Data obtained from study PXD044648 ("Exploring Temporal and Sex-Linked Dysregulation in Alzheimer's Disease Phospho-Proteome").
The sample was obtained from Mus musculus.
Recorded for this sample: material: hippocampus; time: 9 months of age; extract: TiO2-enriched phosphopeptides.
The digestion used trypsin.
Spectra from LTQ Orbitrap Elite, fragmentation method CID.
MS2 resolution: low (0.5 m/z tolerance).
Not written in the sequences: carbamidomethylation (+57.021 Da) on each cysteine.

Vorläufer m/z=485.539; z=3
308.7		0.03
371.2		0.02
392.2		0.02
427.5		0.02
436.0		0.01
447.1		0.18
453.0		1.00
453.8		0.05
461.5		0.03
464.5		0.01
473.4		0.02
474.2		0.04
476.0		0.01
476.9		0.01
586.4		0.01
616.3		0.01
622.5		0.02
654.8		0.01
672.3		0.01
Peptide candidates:
1. KLDEDAS[+79.9663]PNEEK [99%]
Modifications: phosphorylation on S7 | Calculated mass: 1453.5974 Da | Matched intensity: 70% | Bonds covered: 2 of 11 | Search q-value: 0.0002 | Protein match: Kinesin light chain (Klc2, Q91YS4) | Position in protein: 145-156 | Organism: Mus musculus | Stretches of unproven order: K1-A6, P8-K12
Identified fragments:
m/z 308.7: y5++
m/z 371.2: b7-H3PO4++
m/z 392.2: y6++
m/z 453.0: prec-H3PO4+++